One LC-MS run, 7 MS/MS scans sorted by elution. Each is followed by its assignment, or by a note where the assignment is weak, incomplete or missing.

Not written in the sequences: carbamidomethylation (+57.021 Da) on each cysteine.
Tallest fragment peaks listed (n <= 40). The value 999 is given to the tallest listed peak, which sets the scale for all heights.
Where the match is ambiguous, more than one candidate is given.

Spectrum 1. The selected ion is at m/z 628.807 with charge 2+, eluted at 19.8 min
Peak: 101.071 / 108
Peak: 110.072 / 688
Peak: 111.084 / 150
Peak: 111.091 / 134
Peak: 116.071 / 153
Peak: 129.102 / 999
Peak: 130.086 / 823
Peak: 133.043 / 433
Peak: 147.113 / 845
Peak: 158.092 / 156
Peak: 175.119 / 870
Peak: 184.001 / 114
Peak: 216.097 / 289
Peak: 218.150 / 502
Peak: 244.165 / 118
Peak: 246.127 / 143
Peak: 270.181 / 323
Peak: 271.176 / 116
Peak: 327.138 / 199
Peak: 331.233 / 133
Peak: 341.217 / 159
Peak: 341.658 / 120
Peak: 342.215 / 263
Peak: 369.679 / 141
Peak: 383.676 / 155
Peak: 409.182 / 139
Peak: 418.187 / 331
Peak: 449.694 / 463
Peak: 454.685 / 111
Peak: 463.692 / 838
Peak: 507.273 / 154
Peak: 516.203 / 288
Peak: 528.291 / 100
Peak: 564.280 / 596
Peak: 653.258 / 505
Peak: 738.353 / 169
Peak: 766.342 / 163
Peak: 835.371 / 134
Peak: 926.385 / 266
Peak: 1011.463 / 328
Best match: EDDRHLCLAK (near certain, 99%)
Peak annotations: imm. H = 110.072; y1-H2O = 129.102; y1-NH3 = 130.086; imm. C(cam) = 133.043; y1 = 147.113; y2 = 218.150; b5^2+ = 327.138; y3 = 331.233; b6^2+ = 383.676; b7-H2O^2+ = 454.685; b7^2+ = 463.692; b4 = 516.203; y9^2+ = 564.280; b5 = 653.258; a6 = 738.353; b6 = 766.342; b7 = 926.385

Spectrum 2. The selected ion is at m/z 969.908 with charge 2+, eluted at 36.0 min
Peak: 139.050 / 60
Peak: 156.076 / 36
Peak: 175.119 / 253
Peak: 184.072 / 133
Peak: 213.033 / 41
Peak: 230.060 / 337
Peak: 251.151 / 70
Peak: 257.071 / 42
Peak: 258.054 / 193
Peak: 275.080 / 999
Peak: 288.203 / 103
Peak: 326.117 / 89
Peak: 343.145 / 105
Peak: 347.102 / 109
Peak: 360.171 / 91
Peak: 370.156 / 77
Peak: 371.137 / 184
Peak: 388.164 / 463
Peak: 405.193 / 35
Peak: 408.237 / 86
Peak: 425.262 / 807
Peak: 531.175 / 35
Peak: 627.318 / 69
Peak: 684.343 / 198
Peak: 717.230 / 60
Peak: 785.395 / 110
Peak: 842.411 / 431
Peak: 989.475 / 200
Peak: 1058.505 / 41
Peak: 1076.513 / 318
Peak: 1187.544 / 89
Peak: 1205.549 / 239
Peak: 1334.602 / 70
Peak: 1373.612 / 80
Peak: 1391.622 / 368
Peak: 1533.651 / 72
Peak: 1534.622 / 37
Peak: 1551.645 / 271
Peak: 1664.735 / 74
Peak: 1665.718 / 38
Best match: CNLCGEESFGTGSDHLR (near certain, 99%)
Peak annotations: y1 = 175.119; int HL = 251.151; b2-H2O = 257.071; b2-NH3 = 258.054; b2 = 275.080; y2 = 288.203; int CGE = 347.102; a3 = 360.171; b3-H2O = 370.156; b3-NH3 = 371.137; b3 = 388.164; y3-NH3 = 408.237; y3 = 425.262; b4-NH3 = 531.175; y5 = 627.318; y6 = 684.343; b6-NH3 = 717.230; y7 = 785.395; y8 = 842.411; y9 = 989.475; y10-H2O = 1058.505; y10 = 1076.513; y11-H2O = 1187.544; y11 = 1205.549; y12 = 1334.602; y13-H2O = 1373.612; y13 = 1391.622; y14-H2O = 1533.651; y14-NH3 = 1534.622; y14 = 1551.645; y15 = 1664.735

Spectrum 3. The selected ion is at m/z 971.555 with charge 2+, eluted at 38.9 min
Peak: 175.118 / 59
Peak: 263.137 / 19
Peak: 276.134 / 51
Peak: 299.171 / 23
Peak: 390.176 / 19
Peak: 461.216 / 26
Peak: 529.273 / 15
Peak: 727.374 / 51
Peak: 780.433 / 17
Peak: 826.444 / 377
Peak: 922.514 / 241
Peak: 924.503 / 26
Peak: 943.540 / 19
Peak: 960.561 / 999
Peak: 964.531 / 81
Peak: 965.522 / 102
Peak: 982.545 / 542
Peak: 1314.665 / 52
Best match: none found

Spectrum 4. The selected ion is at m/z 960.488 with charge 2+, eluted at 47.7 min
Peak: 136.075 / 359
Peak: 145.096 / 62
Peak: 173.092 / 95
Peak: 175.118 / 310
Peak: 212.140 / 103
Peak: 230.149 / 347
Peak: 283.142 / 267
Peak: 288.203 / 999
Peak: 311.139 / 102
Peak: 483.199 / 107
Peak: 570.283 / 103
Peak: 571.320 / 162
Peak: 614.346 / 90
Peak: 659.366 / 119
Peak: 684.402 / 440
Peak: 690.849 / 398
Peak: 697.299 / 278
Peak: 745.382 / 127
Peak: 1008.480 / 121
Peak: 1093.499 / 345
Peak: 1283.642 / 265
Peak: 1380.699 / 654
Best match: FYTKPPQCVDIPADLR (very likely, 90%)
Peak annotations: imm. Y = 136.075; y1 = 175.118; int TK-H2O = 212.140; int TK = 230.149; a2 = 283.142; y2 = 288.203; b2 = 311.139; int PPQC = 483.199; y5 = 571.320; y6 = 684.402; y12^2+ = 690.849; int PPQCVD = 697.299; y11 = 1283.642; y12 = 1380.699

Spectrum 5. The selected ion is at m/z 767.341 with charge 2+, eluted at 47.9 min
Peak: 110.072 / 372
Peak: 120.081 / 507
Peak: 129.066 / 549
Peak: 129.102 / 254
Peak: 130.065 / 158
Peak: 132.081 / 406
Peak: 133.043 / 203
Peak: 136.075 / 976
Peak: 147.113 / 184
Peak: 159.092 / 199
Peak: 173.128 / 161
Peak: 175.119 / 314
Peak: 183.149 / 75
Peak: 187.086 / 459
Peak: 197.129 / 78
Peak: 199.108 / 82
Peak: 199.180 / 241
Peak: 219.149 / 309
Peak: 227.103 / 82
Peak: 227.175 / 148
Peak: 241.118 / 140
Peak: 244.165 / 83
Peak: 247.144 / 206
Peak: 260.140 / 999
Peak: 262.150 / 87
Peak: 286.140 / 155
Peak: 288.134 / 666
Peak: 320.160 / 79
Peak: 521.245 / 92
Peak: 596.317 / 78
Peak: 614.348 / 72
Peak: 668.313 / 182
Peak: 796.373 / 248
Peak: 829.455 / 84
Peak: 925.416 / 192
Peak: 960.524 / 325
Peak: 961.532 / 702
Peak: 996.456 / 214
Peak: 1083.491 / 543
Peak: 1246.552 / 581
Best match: TWYSAEQFCVSR (near certain, 99%)
Peak annotations: imm. F = 120.081; imm. C(cam) = 133.043; imm. Y = 136.075; imm. W = 159.092; y1 = 175.119; a2 = 260.140; y2 = 262.150; b2 = 288.134; y4 = 521.245; y5 = 668.313; y6 = 796.373; y7 = 925.416; y8 = 996.456; y9 = 1083.491; y10 = 1246.552

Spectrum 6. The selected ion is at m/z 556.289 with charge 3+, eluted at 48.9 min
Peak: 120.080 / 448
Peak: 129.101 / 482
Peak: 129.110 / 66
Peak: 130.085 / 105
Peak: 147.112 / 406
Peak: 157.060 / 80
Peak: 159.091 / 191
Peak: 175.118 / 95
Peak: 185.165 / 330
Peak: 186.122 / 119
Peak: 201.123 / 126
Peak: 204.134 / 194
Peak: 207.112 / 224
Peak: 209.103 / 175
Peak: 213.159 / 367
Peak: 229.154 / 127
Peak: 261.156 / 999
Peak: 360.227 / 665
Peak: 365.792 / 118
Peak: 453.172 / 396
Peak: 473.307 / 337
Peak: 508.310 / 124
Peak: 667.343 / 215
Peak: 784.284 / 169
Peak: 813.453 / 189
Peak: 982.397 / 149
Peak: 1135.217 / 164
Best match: TPHAEDMAELVIVGGK (very likely, 90%)
Peak annotations: y1-H2O = 129.101; y1-NH3 = 130.085; y1 = 147.112; int LV-CO = 185.165; y2-H2O = 186.122; y2 = 204.134; int HA = 209.103; int LV = 213.159; y3 = 261.156; y4 = 360.227; int HAED = 453.172; y5 = 473.307; b9 = 982.397

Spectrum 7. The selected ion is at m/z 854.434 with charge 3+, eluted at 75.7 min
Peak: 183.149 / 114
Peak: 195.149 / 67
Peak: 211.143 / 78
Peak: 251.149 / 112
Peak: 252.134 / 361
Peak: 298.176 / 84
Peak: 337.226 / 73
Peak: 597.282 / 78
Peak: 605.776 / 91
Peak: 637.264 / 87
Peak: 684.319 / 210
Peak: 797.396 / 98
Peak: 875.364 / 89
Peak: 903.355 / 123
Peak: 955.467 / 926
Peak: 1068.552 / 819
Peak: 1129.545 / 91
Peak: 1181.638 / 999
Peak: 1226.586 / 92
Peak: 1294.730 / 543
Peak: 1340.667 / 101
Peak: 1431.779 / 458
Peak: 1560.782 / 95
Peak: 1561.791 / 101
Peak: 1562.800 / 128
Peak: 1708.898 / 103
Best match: GPPLSTWDFEHLLLTGLSCVYR (very likely, 90%)
Peak annotations: int PL-CO = 183.149; int PL = 211.143; int HL = 251.149; b3 = 252.134; int PLS = 298.176; y4 = 597.282; y5 = 684.319; y6 = 797.396; y8 = 955.467; y9 = 1068.552; y10 = 1181.638; y11 = 1294.730; y12 = 1431.779

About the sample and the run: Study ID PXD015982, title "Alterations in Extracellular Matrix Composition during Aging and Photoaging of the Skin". Sample species: Homo sapiens. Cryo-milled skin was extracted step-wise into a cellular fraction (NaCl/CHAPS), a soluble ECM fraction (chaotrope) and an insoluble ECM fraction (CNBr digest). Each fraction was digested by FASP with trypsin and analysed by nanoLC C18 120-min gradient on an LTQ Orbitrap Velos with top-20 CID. Recorded for this sample: material: skin, hip; extract: cellular fraction (NaCl/CHAPS). Digestion was done with trypsin. Instrument of acquisition: LTQ Orbitrap Velos.